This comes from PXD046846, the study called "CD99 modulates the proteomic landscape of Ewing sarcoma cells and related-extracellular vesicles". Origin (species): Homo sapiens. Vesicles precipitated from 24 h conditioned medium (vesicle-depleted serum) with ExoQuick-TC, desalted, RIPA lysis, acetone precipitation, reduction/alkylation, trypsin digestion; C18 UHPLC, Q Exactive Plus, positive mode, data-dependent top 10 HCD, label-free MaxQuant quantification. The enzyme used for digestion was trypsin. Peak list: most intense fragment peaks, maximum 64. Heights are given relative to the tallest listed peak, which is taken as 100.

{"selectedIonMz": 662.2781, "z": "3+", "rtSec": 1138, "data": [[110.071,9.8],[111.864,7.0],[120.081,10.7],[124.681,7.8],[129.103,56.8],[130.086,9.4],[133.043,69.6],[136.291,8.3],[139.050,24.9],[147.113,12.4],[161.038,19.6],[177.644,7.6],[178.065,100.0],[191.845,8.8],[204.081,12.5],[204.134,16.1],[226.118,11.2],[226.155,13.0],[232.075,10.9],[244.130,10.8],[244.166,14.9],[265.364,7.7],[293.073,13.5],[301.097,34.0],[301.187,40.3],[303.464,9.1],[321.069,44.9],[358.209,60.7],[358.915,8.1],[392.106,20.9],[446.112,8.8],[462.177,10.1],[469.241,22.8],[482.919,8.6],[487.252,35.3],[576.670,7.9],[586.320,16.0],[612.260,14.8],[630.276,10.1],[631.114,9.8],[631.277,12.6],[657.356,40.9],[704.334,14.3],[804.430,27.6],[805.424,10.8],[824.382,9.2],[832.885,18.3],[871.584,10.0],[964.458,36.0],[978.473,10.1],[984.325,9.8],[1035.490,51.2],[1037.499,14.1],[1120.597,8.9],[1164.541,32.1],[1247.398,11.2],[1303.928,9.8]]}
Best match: C[+57.0215]C[+57.0215]AADDKEAC[+57.0215]FAVE[+57.0215]GPK
Reliability: favoured, 75%
Other candidates: something else - outside chance, 25%
Observed mass: 1983.812 Da
Interpreted peaks: [(120.081, "imm(F)"), (129.103, "y(1)-H2O"), (130.086, "y(1)-NH3"), (133.043, "a(1)"), (147.113, "y(1)"), (204.081, "int(C[+57.0215]A-CO)"), (226.155, "y(2)-H2O"), (232.075, "int(C[+57.0215]A)"), (244.130, "y(4)(2+)"), (244.166, "y(2)"), (293.073, "a(2)"), (301.187, "y(3)"), (321.069, "b(2)"), (392.106, "b(3)"), (469.241, "y(4)-H2O"), (487.252, "y(4)"), (586.320, "y(5)"), (657.356, "y(6)"), (704.334, "y(12)(2+)"), (804.430, "y(7)"), (832.885, "y(15)(2+)"), (964.458, "y(8)"), (1035.490, "y(9)"), (1164.541, "y(10)")]